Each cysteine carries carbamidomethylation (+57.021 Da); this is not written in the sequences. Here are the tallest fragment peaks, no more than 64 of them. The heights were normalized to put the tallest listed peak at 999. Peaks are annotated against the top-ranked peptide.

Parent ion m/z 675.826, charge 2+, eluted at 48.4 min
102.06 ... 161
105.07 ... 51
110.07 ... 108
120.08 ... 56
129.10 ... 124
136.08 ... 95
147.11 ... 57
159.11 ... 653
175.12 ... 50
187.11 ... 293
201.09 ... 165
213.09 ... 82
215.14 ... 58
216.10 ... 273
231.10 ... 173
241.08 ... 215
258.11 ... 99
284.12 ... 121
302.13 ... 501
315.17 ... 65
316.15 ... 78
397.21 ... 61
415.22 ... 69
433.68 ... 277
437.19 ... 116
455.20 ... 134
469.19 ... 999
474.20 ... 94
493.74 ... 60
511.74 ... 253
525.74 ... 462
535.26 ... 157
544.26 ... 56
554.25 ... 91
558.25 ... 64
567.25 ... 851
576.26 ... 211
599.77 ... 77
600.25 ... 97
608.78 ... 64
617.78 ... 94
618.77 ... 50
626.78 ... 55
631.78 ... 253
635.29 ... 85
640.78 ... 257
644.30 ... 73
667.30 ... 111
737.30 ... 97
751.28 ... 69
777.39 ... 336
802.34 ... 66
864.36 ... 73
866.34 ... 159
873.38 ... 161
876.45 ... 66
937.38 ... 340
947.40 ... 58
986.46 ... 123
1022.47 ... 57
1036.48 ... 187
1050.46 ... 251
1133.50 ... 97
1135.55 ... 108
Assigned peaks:
y1 +R	175.12
y6	777.39
y7 +V	876.45
y8 +C	1036.48
y9 +V	1135.55
b2 +SQ	216.10
b3 +V	315.17
imm(Y)	136.08
Sequence: SQVCVPNDLYR 90%
Modified residues: only the fixed ones
Chemical formula: C57H91N17O19S
Protein: Chitin-binding type-4 domain-containing protein (100118714, A0A7M7G4A4)
Position in protein: 261-271
Measured neutral mass: 1349.637 Da

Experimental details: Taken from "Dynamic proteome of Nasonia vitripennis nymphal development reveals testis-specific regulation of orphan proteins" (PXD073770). The analysed material came from Nasonia vitripennis. Digestion of the proteins employed trypsin. The measurements were made on Q Exactive HF.